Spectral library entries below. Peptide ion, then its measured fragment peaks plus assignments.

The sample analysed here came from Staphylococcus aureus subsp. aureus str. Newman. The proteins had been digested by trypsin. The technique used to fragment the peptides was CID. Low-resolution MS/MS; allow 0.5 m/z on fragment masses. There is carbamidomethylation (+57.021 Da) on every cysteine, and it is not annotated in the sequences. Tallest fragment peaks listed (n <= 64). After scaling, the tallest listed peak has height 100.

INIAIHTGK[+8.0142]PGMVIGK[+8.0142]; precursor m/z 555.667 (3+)
183.1  1 | 211.1  2 | 228.0  12 b2 | 296.2  2 | 341.2  4 b3 | 355.3  8 y7²⁺ | 367.3  2 | 381.2  1 | 395.2  3 b4-NH3 | 412.2  2
432.3  1 | 456.6  2 | 470.5  2 | 473.7  2 | 478.8  4 b9²⁺ | 480.0  6 | 502.4  5 y10²⁺ | 506.4  2 | 512.6  3 | 518.1  9 y15³⁺ or b10-H2O²⁺
523.6  1 | 527.4  2 | 534.9  1 | 537.3  3 y5-H2O | 538.4  2 | 543.8  8 | 544.6  2 | 545.6  2 | 546.3  4 | 547.0  3
561.6  3 | 570.8  13 y11²⁺ | 571.4  3 | 611.4  2 | 612.6  2 | 616.4  2 | 617.6  2 | 618.6  3 | 623.4  1 | 626.8  5
627.5  21 y12²⁺ | 653.9  4 | 661.8  4 | 663.0  78 y13²⁺ | 671.2  2 b13²⁺ | 708.5  1 | 709.5  14 y7 | 710.6  10 | 717.7  2 | 718.9  17
719.6  100 y14²⁺ | 726.2  9 | 727.1  3 | 729.5  2 | 756.0  2 | 765.3  3 | 767.8  5 | 772.9  2 | 775.8  8 | 776.6  52 y15²⁺
781.4  3 | 782.1  22 | 839.5  3 | 956.7  3 b9
Chance of being right: 99%